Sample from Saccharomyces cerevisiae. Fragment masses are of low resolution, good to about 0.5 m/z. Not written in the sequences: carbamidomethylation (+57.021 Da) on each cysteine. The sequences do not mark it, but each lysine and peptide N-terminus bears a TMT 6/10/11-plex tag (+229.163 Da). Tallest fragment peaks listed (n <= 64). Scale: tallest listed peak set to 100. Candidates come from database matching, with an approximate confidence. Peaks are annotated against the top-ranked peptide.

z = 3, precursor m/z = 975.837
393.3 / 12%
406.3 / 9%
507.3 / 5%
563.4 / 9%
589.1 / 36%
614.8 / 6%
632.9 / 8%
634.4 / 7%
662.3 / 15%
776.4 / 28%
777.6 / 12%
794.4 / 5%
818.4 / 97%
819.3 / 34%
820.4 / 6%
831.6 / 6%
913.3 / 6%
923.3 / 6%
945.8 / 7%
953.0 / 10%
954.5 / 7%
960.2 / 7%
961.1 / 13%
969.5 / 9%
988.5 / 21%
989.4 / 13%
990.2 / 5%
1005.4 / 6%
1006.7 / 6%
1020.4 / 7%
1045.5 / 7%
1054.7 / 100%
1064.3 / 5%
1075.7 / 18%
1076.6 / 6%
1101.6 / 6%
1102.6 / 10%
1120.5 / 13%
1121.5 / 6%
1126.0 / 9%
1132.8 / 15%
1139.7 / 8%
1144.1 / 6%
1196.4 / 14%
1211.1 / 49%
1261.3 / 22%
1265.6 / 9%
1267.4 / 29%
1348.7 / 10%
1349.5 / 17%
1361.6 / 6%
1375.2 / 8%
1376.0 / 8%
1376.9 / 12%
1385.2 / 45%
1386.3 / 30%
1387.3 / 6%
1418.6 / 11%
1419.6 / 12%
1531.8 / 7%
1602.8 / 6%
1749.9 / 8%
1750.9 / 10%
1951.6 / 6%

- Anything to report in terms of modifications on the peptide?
  No.

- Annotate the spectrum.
  393.3 b1, 406.3 y3, 589.1 y10++, 632.9 b9++, 634.4 a4, 662.3 b4, 776.4 b5, 818.4 y7, 819.3 y7 iso1, 831.6 y15++, 969.5 y17++, 988.5 b7, 989.4 b7 iso1, 1020.4 y9, 1045.5 b17-H2O++, 1054.7 b17++, 1075.7 y19++, 1101.6 b8, 1132.8 y20++, 1139.7 b19++, 1196.4 b20++, 1211.1 y22++, 1267.4 y23++, 1361.6 y12-NH3, 1376.0 b23++, 1418.6 y13-NH3, 1419.6 y13-NH3 iso1, 1749.9 b14, 1750.9 b14 iso1

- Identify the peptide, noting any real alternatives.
  YLGVNPDIYIIGSDRSDGLIECAR
Confidence: 99%

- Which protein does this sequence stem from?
  tRNA (carboxymethyluridine(34)-5-O)-methyltransferase (TRM9, P49957), residues 59 to 82.

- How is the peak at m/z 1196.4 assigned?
  Peak m/z 1196.4 -> b20++: the first 20 residues (YLGVNPDIYIIGSDRSDGLI), charge 2+.

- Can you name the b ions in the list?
  b1, b4, b5, b7, b8, b9, b14, b17, b19, b20 and b23.